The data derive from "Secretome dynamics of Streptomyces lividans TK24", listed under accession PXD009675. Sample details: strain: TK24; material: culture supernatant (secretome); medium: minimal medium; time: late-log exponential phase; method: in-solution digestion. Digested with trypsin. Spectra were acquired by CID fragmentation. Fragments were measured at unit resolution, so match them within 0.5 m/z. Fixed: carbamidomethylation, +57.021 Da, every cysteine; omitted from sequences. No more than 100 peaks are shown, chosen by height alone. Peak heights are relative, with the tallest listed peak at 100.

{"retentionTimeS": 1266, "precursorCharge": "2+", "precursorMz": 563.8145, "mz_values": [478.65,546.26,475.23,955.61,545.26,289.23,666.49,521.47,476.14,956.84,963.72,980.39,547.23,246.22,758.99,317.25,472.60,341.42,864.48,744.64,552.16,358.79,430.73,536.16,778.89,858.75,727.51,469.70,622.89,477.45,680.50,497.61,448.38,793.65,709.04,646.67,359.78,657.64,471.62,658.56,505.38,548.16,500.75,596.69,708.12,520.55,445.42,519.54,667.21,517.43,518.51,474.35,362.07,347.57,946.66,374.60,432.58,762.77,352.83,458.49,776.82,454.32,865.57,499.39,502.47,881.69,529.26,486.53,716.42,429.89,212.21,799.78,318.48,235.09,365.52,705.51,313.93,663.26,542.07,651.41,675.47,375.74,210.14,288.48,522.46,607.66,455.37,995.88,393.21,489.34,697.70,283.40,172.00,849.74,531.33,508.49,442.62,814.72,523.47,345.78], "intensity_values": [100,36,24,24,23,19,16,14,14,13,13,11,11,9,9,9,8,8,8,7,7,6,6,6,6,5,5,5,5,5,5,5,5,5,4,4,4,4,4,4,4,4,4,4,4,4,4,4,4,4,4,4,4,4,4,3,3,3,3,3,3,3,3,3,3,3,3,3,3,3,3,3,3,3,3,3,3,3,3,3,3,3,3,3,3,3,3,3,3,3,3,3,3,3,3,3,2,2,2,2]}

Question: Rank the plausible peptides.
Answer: GNPNSNLLAVK
Assignment confidence: 99%
Lower-ranked matches: none in contention

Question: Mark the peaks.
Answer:
y2	246.22
y3	317.25
y9^2+	478.65
b9-NH3	864.48
b9-NH3 M+1	865.57
y9	955.61
b10-NH3	963.72
b10	980.39

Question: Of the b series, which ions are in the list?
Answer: b10.

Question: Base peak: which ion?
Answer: m/z 478.65 represents y9^2+, namely the last 9 residues (PNSNLLAVK), charge 2+.

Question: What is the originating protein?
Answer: Lipoprotein (SLIV_29940, A0ABM5R979), residues 228 to 238.